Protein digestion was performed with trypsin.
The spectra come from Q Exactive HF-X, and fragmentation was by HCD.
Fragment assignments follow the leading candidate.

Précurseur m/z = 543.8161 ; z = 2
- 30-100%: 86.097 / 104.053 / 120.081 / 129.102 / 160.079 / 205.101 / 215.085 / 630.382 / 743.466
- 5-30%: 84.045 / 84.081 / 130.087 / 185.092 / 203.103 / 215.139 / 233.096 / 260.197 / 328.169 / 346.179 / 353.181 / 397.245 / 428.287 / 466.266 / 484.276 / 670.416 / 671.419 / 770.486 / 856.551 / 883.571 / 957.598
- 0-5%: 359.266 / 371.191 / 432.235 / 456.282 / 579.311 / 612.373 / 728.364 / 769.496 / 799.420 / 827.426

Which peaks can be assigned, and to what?
* 260.197 = y2
* 359.266 = y3
* 630.382 = y6
* 743.466 = y7
* 856.551 = y8
* 728.364 = b7
* 827.426 = b8
* 129.102 = y1-H2O
* 130.087 = y1-NH3
* 428.287 = y4-H2O
* 612.373 = y6-H2O
* 185.092 = int. SP
* 371.191 = int. SPSV
* 397.245 = int. T[Dehydrated]LIS
* 84.081 = imm. K-NH3
* 86.097 = imm. L/I
* 104.053 = imm. M

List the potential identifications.
M[Oxidation]T[Dehydrated]LISPSVLK (0.90)

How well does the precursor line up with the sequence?
Theoretical m/z = 543.8150, thus error = +2.0 ppm.

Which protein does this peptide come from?
Lysine-specific demethylase 4C (Kdm4c, Q8VCD7), residues 244 to 253.

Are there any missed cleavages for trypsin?
Missed cleavages: none.